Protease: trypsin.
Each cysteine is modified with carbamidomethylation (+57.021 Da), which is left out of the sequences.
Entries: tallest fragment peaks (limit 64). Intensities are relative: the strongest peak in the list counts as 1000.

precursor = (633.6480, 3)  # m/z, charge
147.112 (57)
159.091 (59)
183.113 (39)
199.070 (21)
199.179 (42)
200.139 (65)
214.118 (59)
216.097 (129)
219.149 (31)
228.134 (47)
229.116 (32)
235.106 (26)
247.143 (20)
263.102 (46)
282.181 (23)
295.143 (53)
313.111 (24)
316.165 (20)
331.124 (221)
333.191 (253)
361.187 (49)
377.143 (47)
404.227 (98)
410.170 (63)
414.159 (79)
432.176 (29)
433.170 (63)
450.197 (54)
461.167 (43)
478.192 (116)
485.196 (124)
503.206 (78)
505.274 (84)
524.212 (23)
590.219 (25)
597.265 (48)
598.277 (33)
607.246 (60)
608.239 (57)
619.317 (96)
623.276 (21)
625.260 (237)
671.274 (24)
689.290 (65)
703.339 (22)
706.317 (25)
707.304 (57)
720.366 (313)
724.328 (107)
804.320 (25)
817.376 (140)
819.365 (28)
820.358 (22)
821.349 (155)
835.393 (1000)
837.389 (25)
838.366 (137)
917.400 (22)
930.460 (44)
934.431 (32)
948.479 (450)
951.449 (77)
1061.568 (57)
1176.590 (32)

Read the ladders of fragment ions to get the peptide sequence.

The neutral mass of the precursor (m/z 633.6480, 3+) is 1897.922 Da.

y series, C-terminal residue first, counted from water plus a proton (19.018):
y1 147.112: +128.094 = K
y2 333.191: +186.079 = W
y3 404.227: +71.036 = A
y4 505.274: +101.047 = T
y5 619.317: +114.043 = N
y6 720.366: +101.049 = T
y7 835.393: +115.027 = D
y8 948.479: +113.086 = L/I
y9 1061.568: +113.089 = L/I
From the last y ion to the intact peptide (MH+): 837.36 = unidentified residues

b series, N-terminal end first, starting from the mass of a proton (1.007):
b2 216.097: +215.090 = maybe N + T, or Q + S; order not shown
b3 331.124: +115.027 = D
b4 478.192: +147.068 = F
b5 625.260: +147.068 = F
b6 724.328: +99.068 = V
b7 838.366: +114.038 = N
b8 951.449: +113.083 = L/I

Sequence with mass gaps: (215.090 Da)DFFVNLLDTNTAWK. L stands for leucine or isoleucine, which have the same mass.

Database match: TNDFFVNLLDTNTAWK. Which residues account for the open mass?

Gap 215.090 -> TN (215.091)
The peptide's calculated mass is 1897.921 Da.

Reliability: 99%
Annotation:
y1 147.112
imm(W) 159.091
b2-17 199.070
int NL-28 200.139
int VN 214.118
b2 216.097
int FV-28 219.149
int NL 228.134
int LD 229.116
int DF-28 235.106
int FV 247.143
int DF 263.102
int FF 295.143
b3-18 313.111
y2-17 316.165
b3 331.124
y2 333.191
int FVN 361.187
int NDF 377.143
y3 404.227
int DFF 410.170
a4 450.197
b4-17 461.167
b4 478.192
y4 505.274
int NDFF 524.212
a5 597.265
b5-18 607.246
b5-17 608.239
y5 619.317
b5 625.260
y6-17 703.339
b6-18 706.317
b6-17 707.304
y6 720.366
b6 724.328
y7-18 817.376
b7-18 820.358
b7-17 821.349
y7 835.393
b7 838.366
y8-18 930.460
b8-17 934.431
y8 948.479
b8 951.449
y9 1061.568